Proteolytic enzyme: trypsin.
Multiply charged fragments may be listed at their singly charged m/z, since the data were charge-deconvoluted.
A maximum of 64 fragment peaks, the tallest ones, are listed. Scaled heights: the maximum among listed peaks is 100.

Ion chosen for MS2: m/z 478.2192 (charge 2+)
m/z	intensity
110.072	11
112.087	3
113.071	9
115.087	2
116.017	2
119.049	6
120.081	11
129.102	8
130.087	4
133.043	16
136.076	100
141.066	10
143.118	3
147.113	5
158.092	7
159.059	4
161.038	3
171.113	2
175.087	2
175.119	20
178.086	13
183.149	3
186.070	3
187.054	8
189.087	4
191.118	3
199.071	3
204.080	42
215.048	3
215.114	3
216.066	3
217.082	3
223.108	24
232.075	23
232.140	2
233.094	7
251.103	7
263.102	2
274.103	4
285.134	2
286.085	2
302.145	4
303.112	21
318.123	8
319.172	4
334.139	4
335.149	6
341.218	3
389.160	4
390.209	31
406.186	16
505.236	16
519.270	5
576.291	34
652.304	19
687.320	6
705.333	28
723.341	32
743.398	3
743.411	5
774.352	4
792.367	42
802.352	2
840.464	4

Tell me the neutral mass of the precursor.
954.424 Da. Working: subtract the proton mass 1.00728 from the m/z, then multiply by 2.

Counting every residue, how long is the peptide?
8 residues long.

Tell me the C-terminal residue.
R = arginine.

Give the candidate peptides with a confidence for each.
#1 YSEGLAC[Carbamidomethyl]R	confident, 99%

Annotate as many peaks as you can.
- 112.087: imm. R-NH3
- 133.043: imm. C(cam)
- 136.076: imm. Y
- 143.118: int(GL-CO)
- 158.092: y1-NH3
- 171.113: int(GL)
- 175.119: y1
- 189.087: int(SE-CO)
- 199.071: int(SE-H2O)
- 204.080: int(AC[Carbamidomethyl]-CO)
- 217.082: int(SE)
- 223.108: a2
- 232.075: int(AC[Carbamidomethyl])
- 233.094: b2-H2O
- 251.103: b2
- 274.103: int(SEG)
- 318.123: y2-NH3
- 335.149: y2
- 389.160: y3-NH3
- 406.186: y3
- 519.270: y4
- 576.291: y5
- 687.320: y6-H2O
- 705.333: y6
- 774.352: y7-H2O
- 792.367: y7

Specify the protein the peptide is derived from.
Protein maelstrom homolog isoform X1 (LOC118267391, A0A9R0D225, Spodoptera frugiperda), residues 280 to 287 (not unique: other genes encoding it, 1).